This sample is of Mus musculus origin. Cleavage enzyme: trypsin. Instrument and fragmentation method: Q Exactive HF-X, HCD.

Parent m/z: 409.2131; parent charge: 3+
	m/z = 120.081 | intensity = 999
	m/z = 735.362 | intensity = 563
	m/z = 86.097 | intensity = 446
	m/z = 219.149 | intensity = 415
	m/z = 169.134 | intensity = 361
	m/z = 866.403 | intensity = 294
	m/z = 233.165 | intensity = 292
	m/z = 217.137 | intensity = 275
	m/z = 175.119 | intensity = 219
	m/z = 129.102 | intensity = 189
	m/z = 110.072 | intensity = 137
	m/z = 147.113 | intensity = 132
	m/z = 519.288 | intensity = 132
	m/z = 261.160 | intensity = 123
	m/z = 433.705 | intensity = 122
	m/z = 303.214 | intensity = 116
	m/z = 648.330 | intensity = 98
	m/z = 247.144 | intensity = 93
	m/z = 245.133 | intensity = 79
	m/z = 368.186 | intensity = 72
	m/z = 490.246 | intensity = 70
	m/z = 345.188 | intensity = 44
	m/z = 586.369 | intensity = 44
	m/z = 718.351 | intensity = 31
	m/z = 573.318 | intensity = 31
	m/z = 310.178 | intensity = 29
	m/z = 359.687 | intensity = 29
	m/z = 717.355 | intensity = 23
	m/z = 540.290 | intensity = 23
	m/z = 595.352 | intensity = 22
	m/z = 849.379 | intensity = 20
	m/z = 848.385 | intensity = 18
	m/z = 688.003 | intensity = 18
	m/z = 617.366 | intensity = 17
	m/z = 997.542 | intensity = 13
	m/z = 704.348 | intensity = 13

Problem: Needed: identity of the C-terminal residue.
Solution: Arginine, symbol R.

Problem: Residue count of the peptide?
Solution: Peptide length = 10 residues.

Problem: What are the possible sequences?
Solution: VFLMSESEKR
Confidence in the match: high
Other possibilities: nothing close

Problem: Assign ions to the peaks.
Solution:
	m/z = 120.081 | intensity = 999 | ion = imm(F)
	m/z = 735.362 | intensity = 563 | ion = y(6)
	m/z = 86.097 | intensity = 446 | ion = imm(L/I)
	m/z = 219.149 | intensity = 415 | ion = a(2)
	m/z = 169.134 | intensity = 361 | ion = none
	m/z = 866.403 | intensity = 294 | ion = y(7)
	m/z = 233.165 | intensity = 292 | ion = FL-CO internal
	m/z = 217.137 | intensity = 275 | ion = LM-CO internal
	m/z = 175.119 | intensity = 219 | ion = y(1)
	m/z = 129.102 | intensity = 189 | ion = none
	m/z = 110.072 | intensity = 137 | ion = none
	m/z = 147.113 | intensity = 132 | ion = none
	m/z = 519.288 | intensity = 132 | ion = y(4)
	m/z = 261.160 | intensity = 123 | ion = FL internal
	m/z = 433.705 | intensity = 122 | ion = y(7)²⁺
	m/z = 303.214 | intensity = 116 | ion = y(2)
	m/z = 648.330 | intensity = 98 | ion = y(5)
	m/z = 247.144 | intensity = 93 | ion = b(2)
	m/z = 245.133 | intensity = 79 | ion = LM internal
	m/z = 368.186 | intensity = 72 | ion = y(6)²⁺
	m/z = 490.246 | intensity = 70 | ion = y(8)²⁺
	m/z = 345.188 | intensity = 44 | ion = none
	m/z = 586.369 | intensity = 44 | ion = none
	m/z = 718.351 | intensity = 31 | ion = none
	m/z = 573.318 | intensity = 31 | ion = none
	m/z = 310.178 | intensity = 29 | ion = none
	m/z = 359.687 | intensity = 29 | ion = none
	m/z = 717.355 | intensity = 23 | ion = y(6)-H2O
	m/z = 540.290 | intensity = 23 | ion = none
	m/z = 595.352 | intensity = 22 | ion = none
	m/z = 849.379 | intensity = 20 | ion = y(7)-NH3
	m/z = 848.385 | intensity = 18 | ion = y(7)-H2O
	m/z = 688.003 | intensity = 18 | ion = none
	m/z = 617.366 | intensity = 17 | ion = none
	m/z = 997.542 | intensity = 13 | ion = none
	m/z = 704.348 | intensity = 13 | ion = none

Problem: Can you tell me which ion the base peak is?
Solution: Peak at m/z 120.081, assigned imm(F): the immonium ion of phenylalanine.

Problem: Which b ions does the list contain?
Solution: b2.

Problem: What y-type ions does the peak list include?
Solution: y1, y2, y4, y5, y6, y7 and y8.

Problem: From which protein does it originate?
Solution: Probable ATP-dependent RNA helicase DDX23 (Ddx23, D3Z0M9), residues 642 to 651.